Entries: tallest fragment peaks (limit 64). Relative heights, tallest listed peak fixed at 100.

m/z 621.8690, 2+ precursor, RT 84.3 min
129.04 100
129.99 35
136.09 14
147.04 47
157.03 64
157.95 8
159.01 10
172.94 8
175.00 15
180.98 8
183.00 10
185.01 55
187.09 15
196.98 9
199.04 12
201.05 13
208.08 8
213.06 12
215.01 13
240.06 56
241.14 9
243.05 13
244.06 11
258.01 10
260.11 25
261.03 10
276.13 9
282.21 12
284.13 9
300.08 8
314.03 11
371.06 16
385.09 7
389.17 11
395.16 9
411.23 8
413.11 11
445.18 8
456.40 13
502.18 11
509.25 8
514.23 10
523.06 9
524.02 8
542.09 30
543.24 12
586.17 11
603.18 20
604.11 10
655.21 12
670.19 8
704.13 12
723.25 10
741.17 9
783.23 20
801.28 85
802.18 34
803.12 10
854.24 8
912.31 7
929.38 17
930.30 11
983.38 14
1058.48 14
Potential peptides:
* EKLEAVIAELK (0.95)
Mods: none
Chemical formula: C56H99N13O18
Mass error: +0.3 ppm
Bonds covered: 7 of 10
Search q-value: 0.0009
Fragment matches:
129.04 100 y1-H2O
129.99 35 n/a
136.09 14 n/a
147.04 47 y1
157.03 64 n/a
157.95 8 n/a
159.01 10 n/a
172.94 8 n/a
175.00 15 n/a
180.98 8 n/a
183.00 10 n/a
185.01 55 n/a
187.09 15 n/a
196.98 9 n/a
199.04 12 n/a
201.05 13 n/a
208.08 8 n/a
213.06 12 n/a
215.01 13 n/a
240.06 56 b2-H2O
241.14 9 n/a
243.05 13 y2-NH3
244.06 11 n/a
258.01 10 b2
260.11 25 y2
261.03 10 n/a
276.13 9 n/a
282.21 12 n/a
284.13 9 n/a
300.08 8 n/a
314.03 11 n/a
371.06 16 b3
385.09 7 n/a
389.17 11 y3
395.16 9 n/a
411.23 8 n/a
413.11 11 n/a
445.18 8 n/a
456.40 13 n/a
502.18 11 n/a
509.25 8 n/a
514.23 10 n/a
523.06 9 n/a
524.02 8 n/a
542.09 30 n/a
543.24 12 n/a
586.17 11 n/a
603.18 20 n/a
604.11 10 n/a
655.21 12 n/a
670.19 8 b6
704.13 12 n/a
723.25 10 n/a
741.17 9 n/a
783.23 20 b7
801.28 85 n/a
802.18 34 n/a
803.12 10 n/a
854.24 8 n/a
912.31 7 n/a
929.38 17 n/a
930.30 11 n/a
983.38 14 b9
1058.48 14 n/a

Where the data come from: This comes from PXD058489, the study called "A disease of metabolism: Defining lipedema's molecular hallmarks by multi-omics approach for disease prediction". The material is from Homo sapiens. Sample details: run type: fraction series; material: subcutaneous adipose tissue; fraction: gel slice 1. Enzyme: trypsin. These spectra were measured on Orbitrap Fusion Lumos. The fragment scans are low resolution (about ±0.5 m/z).